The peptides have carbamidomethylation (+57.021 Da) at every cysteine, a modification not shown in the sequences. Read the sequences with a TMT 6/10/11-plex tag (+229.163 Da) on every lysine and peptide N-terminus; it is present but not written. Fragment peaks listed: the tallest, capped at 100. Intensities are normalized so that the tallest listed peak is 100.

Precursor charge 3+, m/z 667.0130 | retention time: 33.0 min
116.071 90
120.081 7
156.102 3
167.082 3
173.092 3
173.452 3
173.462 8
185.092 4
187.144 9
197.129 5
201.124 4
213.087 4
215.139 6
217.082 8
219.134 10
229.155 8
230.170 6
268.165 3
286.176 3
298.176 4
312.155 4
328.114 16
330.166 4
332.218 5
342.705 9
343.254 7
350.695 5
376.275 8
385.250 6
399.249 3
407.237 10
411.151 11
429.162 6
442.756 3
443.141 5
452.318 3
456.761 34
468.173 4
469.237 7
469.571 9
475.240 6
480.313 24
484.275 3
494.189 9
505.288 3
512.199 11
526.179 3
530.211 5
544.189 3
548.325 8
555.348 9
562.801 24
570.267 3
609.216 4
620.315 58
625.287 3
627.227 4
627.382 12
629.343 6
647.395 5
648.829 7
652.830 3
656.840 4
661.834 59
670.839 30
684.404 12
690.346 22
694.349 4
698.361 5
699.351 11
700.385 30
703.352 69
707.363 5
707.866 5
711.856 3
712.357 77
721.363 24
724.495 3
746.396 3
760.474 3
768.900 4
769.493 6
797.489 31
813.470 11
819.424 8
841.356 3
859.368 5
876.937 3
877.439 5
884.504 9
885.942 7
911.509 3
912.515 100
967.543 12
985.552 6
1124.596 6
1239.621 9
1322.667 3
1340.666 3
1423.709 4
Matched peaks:
116.07 → y1
229.16 → y2
343.25 → b1
480.31 → b2
627.38 → b3
684.40 → b4
342.71 → b4^2
797.49 → b5
399.25 → b5^2
912.52 → b6
456.76 → b6^2
505.29 → b7^2
1124.60 → b8
562.80 → b8^2
1239.62 → b9
620.32 → b9^2
1340.67 → b10
670.84 → b10^2
721.36 → b11^2
885.94 → b14^2
1322.67 → b10-18
661.83 → b10-18^2
1423.71 → b11-18
712.36 → b11-18^2
768.90 → b12-18^2
819.42 → b13-18^2
876.94 → b14-18^2
452.32 → a2
769.49 → a5
185.09 → internal DP-28
187.14 → internal TI-28
197.13 → internal TI-18
213.09 → internal DP
215.14 → internal TI
217.08 → internal DT
312.16 → internal ITD-18
328.11 → internal DPD
330.17 → internal ITD
429.16 → internal PDDT
443.14 → internal DPDD
530.21 → internal PDDTT
120.08 → imm. F
230.17 → cleaved tag
877.44 → b14-18^2 isotope
Putative peptide: LHFGIDPDDTTITDLP
Confidence: 0.99
Alternatives: nothing close
Elemental formula: C87[13C]4H140N19[15N]O30; Calculated mass: 1998.0149 Da; Bond coverage: 13 of 15; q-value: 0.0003; Source protein: Isoaspartyl peptidase/L-asparaginase (ASRGL1, Q7L266); Location: 293-308; Protein's organism: Homo sapiens; Neutral mass: 1998.017 Da; Stretches of unproven order: I12-D14

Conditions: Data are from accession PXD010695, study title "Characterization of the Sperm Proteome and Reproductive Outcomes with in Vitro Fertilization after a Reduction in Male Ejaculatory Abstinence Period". Sample organism: Homo sapiens. The study asks why semen from a short ejaculatory abstinence gives better sperm quality and IVF outcomes. Normal men gave a semen sample after 3–7 days of abstinence and a second one after 1–3 hours, and sperm proteomes and protein lysine modifications were compared between the two abstinence periods. Experimental condition: material: sperm from semen; clinical group: normal. enzyme=trypsin. These are HCD spectra acquired on Orbitrap Fusion.